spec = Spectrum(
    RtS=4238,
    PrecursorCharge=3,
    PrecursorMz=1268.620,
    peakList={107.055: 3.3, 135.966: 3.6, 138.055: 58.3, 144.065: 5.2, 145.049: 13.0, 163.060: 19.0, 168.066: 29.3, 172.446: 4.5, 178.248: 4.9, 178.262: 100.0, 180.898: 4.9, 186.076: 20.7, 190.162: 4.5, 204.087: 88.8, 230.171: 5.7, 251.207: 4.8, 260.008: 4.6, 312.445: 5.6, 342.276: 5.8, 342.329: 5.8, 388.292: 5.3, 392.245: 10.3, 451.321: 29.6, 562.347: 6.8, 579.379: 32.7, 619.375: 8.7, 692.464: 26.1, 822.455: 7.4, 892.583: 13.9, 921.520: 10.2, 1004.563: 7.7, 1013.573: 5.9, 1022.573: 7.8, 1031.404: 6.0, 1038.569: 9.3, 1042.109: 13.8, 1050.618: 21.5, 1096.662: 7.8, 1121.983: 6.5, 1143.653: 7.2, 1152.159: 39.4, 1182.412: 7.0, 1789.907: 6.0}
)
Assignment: [TMTpro]-SINVTGQGFSLIQK[TMTpro] with an N-glycan of about 1703 Da, composition not settled, taking the precursor as the M+1 isotope peak
Match confidence: high, 90%
Neutral mass: 3802.838 Da
Labelled peaks: 138.055 HexNAc fragment, 144.065 HexNAc fragment, 168.066 HexNAc-2H2O, 186.076 HexNAc-H2O, 204.087 HexNAc, 392.245 b1, 451.321 y1, 562.347 y2-17, 579.379 y2, 619.375 b3, 692.464 y3, 892.583 y5, 1004.563 b7, 1050.618 Y0^2, 1096.662 y7, 1152.159 Y1^2

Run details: Sample organism: Mus musculus. Experimental condition: material: heart. The proteins had been digested by trypsin. The spectra come from Orbitrap Fusion Lumos, and fragmentation was by HCD.